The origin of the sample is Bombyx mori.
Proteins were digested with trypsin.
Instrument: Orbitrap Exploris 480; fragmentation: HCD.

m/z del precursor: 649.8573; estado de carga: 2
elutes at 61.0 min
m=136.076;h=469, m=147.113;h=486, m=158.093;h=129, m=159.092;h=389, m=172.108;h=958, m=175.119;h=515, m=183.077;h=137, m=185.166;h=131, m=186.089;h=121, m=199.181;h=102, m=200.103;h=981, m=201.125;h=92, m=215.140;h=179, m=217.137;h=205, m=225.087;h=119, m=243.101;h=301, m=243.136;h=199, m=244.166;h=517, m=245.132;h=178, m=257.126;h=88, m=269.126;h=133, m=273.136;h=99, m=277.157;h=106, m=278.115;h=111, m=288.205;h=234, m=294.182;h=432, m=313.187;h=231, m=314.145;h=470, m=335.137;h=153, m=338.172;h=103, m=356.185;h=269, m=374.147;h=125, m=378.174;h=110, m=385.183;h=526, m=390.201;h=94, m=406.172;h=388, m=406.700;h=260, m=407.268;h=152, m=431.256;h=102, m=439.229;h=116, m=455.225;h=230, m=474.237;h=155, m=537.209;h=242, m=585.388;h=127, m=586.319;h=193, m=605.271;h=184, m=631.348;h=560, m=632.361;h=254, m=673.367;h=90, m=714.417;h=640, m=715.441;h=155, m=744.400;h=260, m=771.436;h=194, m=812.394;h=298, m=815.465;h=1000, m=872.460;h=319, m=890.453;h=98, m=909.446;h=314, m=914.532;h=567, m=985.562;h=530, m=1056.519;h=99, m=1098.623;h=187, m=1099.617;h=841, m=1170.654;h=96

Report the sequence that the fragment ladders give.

The 2+ precursor ion, m/z 649.8573, has neutral mass 1297.700 Da.

Beginning at water plus a proton (19.018), read the y ions from the C-terminus:
y1 175.119: +156.101 = R
y2 288.205: +113.086 = L/I
y(n) 714.417: +426.212 = a gap that this step does not resolve
y(n) 815.465: +101.048 = T
y(n) 914.532: +99.067 = V
y(n) 985.562: +71.030 = A
y(n) 1099.617: +114.055 = N
y(n) 1170.654: +71.037 = A
Remaining mass between the last y ion and MH+: 128.05 = A with the terminal +57.02

The b ladder begins at 1.007 (a proton) and is read from the N-terminus:
b2 200.103: +199.096 = possibly A + Q (order not shown)
b3 314.145: +114.042 = N
b4 385.183: +71.038 = A

These steps get as far as (cam)-AANAVT[426.212]LR, leaving the gaps open. Mass does not tell L from I, so L stands for either.

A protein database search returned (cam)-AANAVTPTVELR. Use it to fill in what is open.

Gap 426.212 -> PTVE (426.211)
The peptide's calculated mass is 1297.699 Da.

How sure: fairly high, 85%
Marked peaks: 815.47 (y7) | 200.10 (b2) | 172.11 (a2) | 1099.62 (y10) | 714.42 (y6) | 914.53 (y8) | 985.56 (y9) | 385.18 (b4) | 175.12 (y1) | 314.15 (b3) | 288.21 (y2) | 243.14 (internal EL) | 215.14 (internal EL-CO) | 158.09 (y1-NH3) | 186.09 (internal AN) | 1170.65 (y11) | 201.13 (internal VT) | 257.13 (internal ANA)